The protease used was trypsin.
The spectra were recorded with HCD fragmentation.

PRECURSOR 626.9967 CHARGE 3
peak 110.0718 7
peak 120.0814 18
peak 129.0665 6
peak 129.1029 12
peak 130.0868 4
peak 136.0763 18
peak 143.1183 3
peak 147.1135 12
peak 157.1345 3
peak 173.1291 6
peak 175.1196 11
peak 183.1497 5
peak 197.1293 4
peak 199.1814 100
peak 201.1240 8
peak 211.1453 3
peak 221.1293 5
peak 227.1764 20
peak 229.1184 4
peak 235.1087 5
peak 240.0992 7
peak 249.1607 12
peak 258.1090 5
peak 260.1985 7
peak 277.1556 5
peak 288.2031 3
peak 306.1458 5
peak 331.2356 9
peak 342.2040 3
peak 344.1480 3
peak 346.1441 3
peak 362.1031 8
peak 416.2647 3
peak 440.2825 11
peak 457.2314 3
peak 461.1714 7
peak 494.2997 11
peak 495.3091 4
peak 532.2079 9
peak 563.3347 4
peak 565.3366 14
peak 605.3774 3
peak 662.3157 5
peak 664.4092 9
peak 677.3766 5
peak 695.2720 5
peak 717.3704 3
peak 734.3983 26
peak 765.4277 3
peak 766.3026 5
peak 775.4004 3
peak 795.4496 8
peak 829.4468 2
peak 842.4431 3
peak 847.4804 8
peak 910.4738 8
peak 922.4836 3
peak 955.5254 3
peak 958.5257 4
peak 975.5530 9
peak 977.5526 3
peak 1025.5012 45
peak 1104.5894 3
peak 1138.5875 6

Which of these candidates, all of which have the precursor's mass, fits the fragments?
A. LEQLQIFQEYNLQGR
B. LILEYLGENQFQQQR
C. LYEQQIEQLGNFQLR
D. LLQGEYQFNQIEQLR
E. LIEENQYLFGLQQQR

Pick C, LYEQQIEQLGNFQLR.

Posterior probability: 99%
Interpreted peaks: y(6) at 734.3983, immonium F at 120.0814, immonium Y at 136.0763, a(2) at 249.1607, y(1) at 175.1196, y(8) at 975.5530, y(7) at 847.4804, b(2) at 277.1556, y(5) at 677.3766, b(5) at 662.3157, y(4) at 563.3347, y(8)-NH3 at 958.5257, y(2) at 288.2031, y(6)-NH3 at 717.3704, y(3) at 416.2647, b(6) at 775.4004, y(9) at 1104.5894
Likely also present: LIDDMVAYALK (2+), giving y(1) at 147.1135, b(2) at 227.1764, y(2) at 260.1985, y(3) at 331.2356, b(3) at 342.2040, b(4) at 457.2314, y(4) at 494.2997, y(5) at 565.3366, y(6) at 664.4092, y(7) at 795.4496, y(8) at 910.4738, y(9) at 1025.5012, y(10) at 1138.5875